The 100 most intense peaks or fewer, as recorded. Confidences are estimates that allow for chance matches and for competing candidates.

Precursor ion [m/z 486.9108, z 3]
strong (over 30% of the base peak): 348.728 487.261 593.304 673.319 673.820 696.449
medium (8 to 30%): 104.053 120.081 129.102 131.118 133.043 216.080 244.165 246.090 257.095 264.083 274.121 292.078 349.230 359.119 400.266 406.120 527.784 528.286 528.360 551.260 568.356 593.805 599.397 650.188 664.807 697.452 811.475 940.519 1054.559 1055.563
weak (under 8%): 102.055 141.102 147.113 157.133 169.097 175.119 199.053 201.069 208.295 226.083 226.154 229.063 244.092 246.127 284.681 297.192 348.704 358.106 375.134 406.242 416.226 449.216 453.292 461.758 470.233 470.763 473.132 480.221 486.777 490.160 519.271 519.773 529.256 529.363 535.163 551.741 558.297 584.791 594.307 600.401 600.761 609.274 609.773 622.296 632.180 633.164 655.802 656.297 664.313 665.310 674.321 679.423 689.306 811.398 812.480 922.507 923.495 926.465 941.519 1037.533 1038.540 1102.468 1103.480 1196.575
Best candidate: IC(cam)MNEDPAKRPK (firm)
Modifications: carbamidomethylation on C2
Calculated monoisotopic mass: 1457.7119 Da
Explained intensity: 73%
Cleavages seen: 11 of 11
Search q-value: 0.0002
Residues the ladder does not order: none
Labelled peaks:
102.055	E immonium
104.053	M immonium
129.102	y1-H2O
133.043	C(cam) immonium
141.102	PA-CO internal
147.113	y1
169.097	PA internal
226.083	NE-H2O internal
226.154	y2-H2O
244.092	NE internal
244.165	y2
246.090	MN internal
246.127	a2
264.083	C(cam)M-CO internal
274.121	b2
292.078	C(cam)M internal
297.192	PAK internal
348.728	y6++
349.230	y6++ 13C
359.119	NED internal
375.134	MNE internal
400.266	y3
406.120	C(cam)MN internal
406.242	y7++
449.216	y11+++
453.292	PAKR internal
461.758	y8-H2O++
470.763	y8++
490.160	MNED internal
519.271	y9-NH3++
519.773	y9-NH3++ 13C
527.784	y9++
528.286	y9++ 13C
528.360	y4
529.363	y4 13C
535.163	C(cam)MNE internal
584.791	y10-NH3++
593.304	y10++
593.805	y10++ 13C
594.307	y10++ 13C2
599.397	y5
600.401	y5 13C
664.313	y11-H2O++
664.807	y11-NH3++
665.310	y11-NH3++ 13C
673.319	y11++
673.820	y11++ 13C
674.321	y11++ 13C2
679.423	y6-NH3
696.449	y6
697.452	y6 13C
811.475	y7
812.480	y7 13C
922.507	y8-H2O
923.495	y8-NH3
940.519	y8
941.519	y8 13C
1037.533	y9-NH3
1038.540	y9-NH3 13C
1054.559	y9
1055.563	y9 13C

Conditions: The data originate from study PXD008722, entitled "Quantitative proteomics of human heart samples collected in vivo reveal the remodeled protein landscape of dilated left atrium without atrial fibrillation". Source species: Homo sapiens. Sample details: material: right atrium biopsy; clinical group: mitral valve regurgitation; fraction: 11. Digestion protease: trypsin. The spectra come from Q Exactive, and fragmentation was by HCD.